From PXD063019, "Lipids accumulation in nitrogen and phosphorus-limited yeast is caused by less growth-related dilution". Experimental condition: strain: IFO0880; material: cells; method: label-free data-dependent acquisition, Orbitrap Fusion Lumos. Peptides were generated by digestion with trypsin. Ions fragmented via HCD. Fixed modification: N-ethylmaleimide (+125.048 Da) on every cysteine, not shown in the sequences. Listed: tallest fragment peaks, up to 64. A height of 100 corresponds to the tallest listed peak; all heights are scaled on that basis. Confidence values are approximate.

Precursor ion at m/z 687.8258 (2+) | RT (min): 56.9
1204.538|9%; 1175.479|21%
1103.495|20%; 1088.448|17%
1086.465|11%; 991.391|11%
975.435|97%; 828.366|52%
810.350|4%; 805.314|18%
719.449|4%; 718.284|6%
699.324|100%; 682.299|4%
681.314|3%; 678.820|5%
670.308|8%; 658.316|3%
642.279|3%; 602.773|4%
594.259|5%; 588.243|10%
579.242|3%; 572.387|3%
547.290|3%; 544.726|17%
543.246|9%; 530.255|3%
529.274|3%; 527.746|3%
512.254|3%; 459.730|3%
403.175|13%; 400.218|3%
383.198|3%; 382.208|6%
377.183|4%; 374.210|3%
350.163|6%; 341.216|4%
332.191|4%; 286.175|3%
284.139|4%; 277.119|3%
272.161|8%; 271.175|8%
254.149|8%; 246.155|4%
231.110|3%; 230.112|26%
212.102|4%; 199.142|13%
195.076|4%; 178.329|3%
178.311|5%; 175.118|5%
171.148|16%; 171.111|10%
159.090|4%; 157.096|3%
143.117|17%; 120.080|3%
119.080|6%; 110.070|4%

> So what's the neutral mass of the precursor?
1373.637 Da, i.e. (m/z − 1.00728) × 2.

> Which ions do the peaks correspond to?
imm. F (120.080) | a2 (143.117) | b2 (171.111) | y1 (175.118) | internal TQ-H2O (212.102) | internal TQ (230.112) | y2 (246.155) | b3-H2O (254.149) | b3 (272.161) | internal FE (277.119) | y5(2+) (350.163) | y3 (374.210) | internal TQF (377.183) | b4-H2O (382.208) | b4-NH3 (383.198) | b4 (400.218) | b5-H2O (529.274) | b5-NH3 (530.255) | y8-H2O(2+) (543.246) | b5 (547.290) | y9-NH3(2+) (594.259) | y9(2+) (602.773) | b6-H2O (658.316) | precursor-H2O(2+) (678.820) | y5-NH3 (682.299) | y5 (699.324) | y6-H2O (810.350) | y6 (828.366) | y7 (975.435) | y8-NH3 (1086.465) | y8 (1103.495) | y9 (1204.538)

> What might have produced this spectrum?
GLTQFEPCQAR
Certainty: 99%
Could also be: none found

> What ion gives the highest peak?
Peak m/z 699.324 -> y5: the last 5 residues (PCQAR), charge 1+.

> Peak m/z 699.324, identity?
You are looking at y5 at m/z 699.324, which corresponds to the last 5 residues (PCQAR), charge 1+.

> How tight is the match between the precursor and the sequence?
m/z (calc) = 687.8272; error = -2.0 ppm.